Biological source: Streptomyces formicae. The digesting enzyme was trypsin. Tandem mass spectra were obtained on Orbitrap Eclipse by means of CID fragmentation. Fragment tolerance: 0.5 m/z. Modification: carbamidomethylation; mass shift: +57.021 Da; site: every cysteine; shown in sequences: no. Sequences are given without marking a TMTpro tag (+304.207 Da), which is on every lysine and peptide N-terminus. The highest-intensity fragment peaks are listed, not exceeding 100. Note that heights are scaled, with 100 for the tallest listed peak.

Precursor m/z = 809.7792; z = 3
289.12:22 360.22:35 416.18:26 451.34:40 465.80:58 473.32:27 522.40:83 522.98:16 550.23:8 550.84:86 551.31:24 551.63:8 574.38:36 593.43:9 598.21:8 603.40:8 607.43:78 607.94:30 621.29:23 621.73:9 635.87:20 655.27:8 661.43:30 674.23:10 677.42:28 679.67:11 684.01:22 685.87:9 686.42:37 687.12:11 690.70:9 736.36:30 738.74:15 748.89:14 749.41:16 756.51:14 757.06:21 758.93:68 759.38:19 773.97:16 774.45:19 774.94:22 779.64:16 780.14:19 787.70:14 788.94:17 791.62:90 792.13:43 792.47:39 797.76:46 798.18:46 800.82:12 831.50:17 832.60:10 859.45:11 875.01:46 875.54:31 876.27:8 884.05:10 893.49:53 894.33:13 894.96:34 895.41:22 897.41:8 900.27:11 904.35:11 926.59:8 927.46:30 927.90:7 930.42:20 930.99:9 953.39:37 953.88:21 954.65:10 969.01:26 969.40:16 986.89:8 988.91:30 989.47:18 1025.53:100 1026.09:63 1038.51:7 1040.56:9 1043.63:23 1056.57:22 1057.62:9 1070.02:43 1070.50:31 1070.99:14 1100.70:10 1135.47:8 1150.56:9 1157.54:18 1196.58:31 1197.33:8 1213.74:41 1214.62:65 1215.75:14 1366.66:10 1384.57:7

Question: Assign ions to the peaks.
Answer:
- y2, 289.12
- y3, 360.22
- y4, 473.32
- y5, 574.38
- y6, 661.43
- y7, 792.47
- y8, 893.49
- y9, 1056.57
- y10, 1157.54
- y11, 1214.62
- y11^2, 607.94
- y13, 1384.57
- y14^2, 749.41
- b3, 603.40
- b5, 831.50
- b7, 1043.63
- b8, 1100.70
- b9, 1213.74
- b10^2, 635.87
- b11^2, 686.42
- b14^2, 884.05
- b15^2, 927.46
- b18^2, 1070.02
- y7-18, 774.45
- y9-18, 1038.51
- b11-18^2, 677.42
- b12-18^2, 758.93
- b14-18^2, 875.01
- b5 13C, 832.60
- y8 13C, 894.33
- y9 13C, 1057.62
- y11 13C, 1215.75

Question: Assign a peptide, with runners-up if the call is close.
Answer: NALEVVLGIGTYTMSTLANR
P(correct): 0.99

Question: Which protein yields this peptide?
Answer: Macrophage infectivity potentiator-related protein (KY5_3609c, A0A291QAX5), residues 144 to 163.

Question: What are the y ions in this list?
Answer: y2, y3, y4, y5, y6, y7, y8, y9, y10, y11, y13 and y14.